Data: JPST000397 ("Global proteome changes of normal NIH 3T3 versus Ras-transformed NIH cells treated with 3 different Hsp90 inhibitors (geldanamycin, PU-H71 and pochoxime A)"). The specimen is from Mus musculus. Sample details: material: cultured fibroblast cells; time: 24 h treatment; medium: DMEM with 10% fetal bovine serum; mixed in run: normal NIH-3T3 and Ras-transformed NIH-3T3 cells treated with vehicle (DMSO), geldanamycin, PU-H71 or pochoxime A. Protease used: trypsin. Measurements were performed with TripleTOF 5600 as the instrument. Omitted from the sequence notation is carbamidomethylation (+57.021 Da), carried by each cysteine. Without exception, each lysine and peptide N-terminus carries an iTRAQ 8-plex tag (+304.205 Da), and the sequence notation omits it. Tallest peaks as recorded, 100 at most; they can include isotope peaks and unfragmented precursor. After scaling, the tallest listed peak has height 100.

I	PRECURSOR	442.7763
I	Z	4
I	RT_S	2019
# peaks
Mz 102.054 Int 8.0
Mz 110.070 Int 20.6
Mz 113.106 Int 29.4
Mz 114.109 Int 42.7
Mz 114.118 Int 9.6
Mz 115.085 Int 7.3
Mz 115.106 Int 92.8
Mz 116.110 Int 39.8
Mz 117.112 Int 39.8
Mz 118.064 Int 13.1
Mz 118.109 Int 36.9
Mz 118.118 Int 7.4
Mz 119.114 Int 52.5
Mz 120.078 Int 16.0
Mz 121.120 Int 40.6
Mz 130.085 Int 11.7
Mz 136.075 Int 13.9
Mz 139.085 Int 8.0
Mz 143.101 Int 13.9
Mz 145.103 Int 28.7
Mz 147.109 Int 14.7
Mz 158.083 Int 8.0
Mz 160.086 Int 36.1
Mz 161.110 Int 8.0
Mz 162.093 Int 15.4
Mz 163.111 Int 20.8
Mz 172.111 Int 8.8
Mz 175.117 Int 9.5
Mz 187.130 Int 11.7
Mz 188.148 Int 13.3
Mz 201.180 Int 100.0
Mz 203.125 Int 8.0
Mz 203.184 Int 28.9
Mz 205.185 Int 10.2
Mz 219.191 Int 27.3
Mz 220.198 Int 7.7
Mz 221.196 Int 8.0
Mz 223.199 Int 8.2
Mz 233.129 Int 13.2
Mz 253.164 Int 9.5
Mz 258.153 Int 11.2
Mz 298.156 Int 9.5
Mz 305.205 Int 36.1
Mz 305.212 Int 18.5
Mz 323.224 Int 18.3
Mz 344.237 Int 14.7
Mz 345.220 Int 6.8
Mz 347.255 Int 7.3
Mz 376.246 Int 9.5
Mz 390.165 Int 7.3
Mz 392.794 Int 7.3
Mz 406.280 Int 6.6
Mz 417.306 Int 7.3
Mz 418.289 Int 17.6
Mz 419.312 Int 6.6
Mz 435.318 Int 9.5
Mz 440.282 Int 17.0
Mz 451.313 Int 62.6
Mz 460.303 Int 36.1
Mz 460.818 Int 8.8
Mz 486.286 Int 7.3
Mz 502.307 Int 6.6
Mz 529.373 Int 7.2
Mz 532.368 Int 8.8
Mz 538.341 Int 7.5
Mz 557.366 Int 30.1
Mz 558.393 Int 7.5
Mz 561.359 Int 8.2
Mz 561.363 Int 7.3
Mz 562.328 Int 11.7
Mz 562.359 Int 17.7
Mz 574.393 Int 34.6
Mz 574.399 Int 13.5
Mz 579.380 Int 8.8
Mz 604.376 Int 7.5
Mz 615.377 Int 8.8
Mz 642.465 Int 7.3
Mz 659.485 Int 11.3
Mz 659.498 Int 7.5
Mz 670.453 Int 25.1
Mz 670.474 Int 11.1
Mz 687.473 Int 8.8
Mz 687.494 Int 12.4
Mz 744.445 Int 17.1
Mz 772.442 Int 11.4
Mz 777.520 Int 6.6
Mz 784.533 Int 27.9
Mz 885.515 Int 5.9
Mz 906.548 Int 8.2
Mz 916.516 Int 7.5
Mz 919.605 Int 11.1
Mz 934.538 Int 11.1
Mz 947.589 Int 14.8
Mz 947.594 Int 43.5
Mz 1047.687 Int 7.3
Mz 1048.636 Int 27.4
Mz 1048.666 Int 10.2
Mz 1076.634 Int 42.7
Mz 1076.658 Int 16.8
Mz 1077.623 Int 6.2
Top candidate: IRLPYELQK [0.99]
Modified residues: only the fixed ones; Precursor error: -6.1 ppm; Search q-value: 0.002; From protein: Heat shock 70 kDa protein 4L (Hspa4l, P48722)
Explained peaks:
y1: 451.313
y2: 579.380
b1: 418.289
b2: 574.399
b3: 687.473
b3(2+): 344.237
b4: 784.533
b5: 947.594
b6: 1076.634
y2-H2O: 561.363
y2-NH3: 562.359
b2-NH3: 557.366
b3-NH3: 670.453
a3: 659.485
a6: 1048.636
int PYE: 390.165
imm E: 102.054
imm Y: 136.075
tag ion: 305.212
reporter ion: 113.106
reporter ion: 114.109
reporter ion: 114.118
reporter ion: 115.106
reporter ion: 116.110
reporter ion: 117.112
reporter ion: 118.109
reporter ion: 118.118
reporter ion: 119.114
reporter ion: 121.120